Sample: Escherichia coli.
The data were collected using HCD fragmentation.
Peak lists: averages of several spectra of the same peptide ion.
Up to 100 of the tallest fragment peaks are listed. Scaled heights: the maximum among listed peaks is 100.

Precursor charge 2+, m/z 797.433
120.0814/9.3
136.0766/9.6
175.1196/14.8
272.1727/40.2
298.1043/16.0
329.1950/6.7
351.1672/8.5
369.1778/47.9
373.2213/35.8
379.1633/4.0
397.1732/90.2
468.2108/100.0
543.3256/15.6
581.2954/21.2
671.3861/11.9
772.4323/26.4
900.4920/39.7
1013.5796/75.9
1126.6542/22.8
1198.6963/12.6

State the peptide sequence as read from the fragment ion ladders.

The neutral mass of the precursor (m/z 797.433, 2+) is 1592.851 Da.

y series, reading in from the C-terminus, initial value water plus a proton (19.018):
y1 175.1196: +156.1018 = R
y2 272.1727: +97.0531 = P
y3 373.2213: +101.0486 = T
y5 543.3256: +170.1043 = perhaps A + V, or G + L/I (order unknown)
y6 671.3861: +128.0605 = Q
y7 772.4323: +101.0462 = T
y8 900.4920: +128.0597 = Q
y9 1013.5796: +113.0876 = L/I
y10 1126.6542: +113.0746 = L/I
From the last y ion up to MH+: 467.20 = a gap of unknown composition

b-ion ladder, read starting at the N-terminus, from a single proton (1.007):
b? 298.1043: +297.0970 = a gap of unknown composition
b? 397.1732: +99.0689 = V
b? 468.2108: +71.0376 = A
b? 581.2954: +113.0846 = L/I

These singly charged ions give only part of the sequence: (297.0970 Da)VALLQTQ(170.1043 Da)TPR. L = Leu or Ile.

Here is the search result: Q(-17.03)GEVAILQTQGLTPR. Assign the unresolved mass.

297.0970 Da is Q(-17.03)GE, whose residues add up to 297.096.
170.1043 Da is GL, whose residues add up to 170.106.
Whole peptide: calculated 1592.852 Da, measured 1592.851.

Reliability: near certain
Peaks accounted for: {"y1": 175.1196, "y2": 272.1727, "b3": 298.1043, "a4": 369.1778, "y3": 373.2213, "b4-H2O": 379.1633, "b4": 397.1732, "b5": 468.2108, "y5": 543.3256, "b6": 581.2954, "y6": 671.3861, "y7": 772.4323, "y8": 900.4920, "y9": 1013.5796, "y10": 1126.6542}